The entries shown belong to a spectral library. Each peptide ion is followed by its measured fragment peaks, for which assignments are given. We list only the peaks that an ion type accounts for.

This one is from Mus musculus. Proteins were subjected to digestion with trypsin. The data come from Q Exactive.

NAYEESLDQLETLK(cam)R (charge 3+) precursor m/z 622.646
mz:136.076 int:630 "Imm-Y"
mz:158.092 int:516 "a_2"
mz:169.061 int:21 "b_2-NH3"
mz:173.128 int:49 "internal SL-CO"
mz:175.119 int:425 "y_1"
mz:186.087 int:214 "b_2"
mz:197.128 int:39 "internal TL-H2O"
mz:201.123 int:346 "internal SL"
mz:207.113 int:53 "internal AY-CO"
mz:214.155 int:37 "internal QL-CO"
mz:215.139 int:31 "internal TL"
mz:225.123 int:149 "internal LE-H2O"
mz:229.118 int:45 "internal LD"
mz:231.098 int:34 "internal ET"
mz:235.107 int:35 "internal AY"
mz:241.081 int:85 "internal EE-H2O"
mz:242.150 int:606 "internal QL"
mz:243.134 int:28 "internal LE"
mz:244.092 int:151 "internal DQ"
mz:259.092 int:123 "internal EE"
mz:265.118 int:259 "internal YE-CO"
mz:293.112 int:286 "internal YE"
mz:316.149 int:37 "internal SLD"
mz:328.114 int:109 "internal EES-H2O"
mz:331.140 int:50 "b_3-H2O"
mz:332.124 int:106 "b_3-NH3"
mz:343.206 int:42 "y_2-NH3"
mz:346.124 int:27 "internal EES"
mz:349.150 int:216 "b_3"
mz:357.176 int:36 "internal LDQ"
mz:360.235 int:185 "y_2"
mz:422.154 int:83 "internal YEE"
mz:444.208 int:27 "internal SLDQ"
mz:473.319 int:105 "y_3"
mz:530.292 int:91 "y_8²⁺"
mz:574.365 int:480 "y_4"
mz:630.350 int:96 "y_10²⁺"
mz:630.852 int:109 "y_10²⁺ iso1"
mz:685.399 int:134 "y_5-H2O"
mz:685.866 int:98 "y_11-H2O²⁺"
mz:694.872 int:115 "y_11²⁺"
mz:703.408 int:999 "y_5"
mz:750.390 int:53 "y_12-H2O²⁺"
mz:759.395 int:44 "y_12²⁺"
mz:759.898 int:50 "y_12²⁺ iso1"
mz:816.493 int:632 "y_6"
mz:840.922 int:103 "y_13²⁺"
mz:926.544 int:45 "y_7-H2O"
mz:927.526 int:181 "y_7-NH3"
mz:944.550 int:400 "y_7"
mz:1042.555 int:93 "y_8-NH3"
mz:1059.578 int:623 "y_8"
mz:1172.660 int:159 "y_9"
mz:1259.693 int:209 "y_10"
mz:1388.743 int:122 "y_11"
Posterior probability: 0.90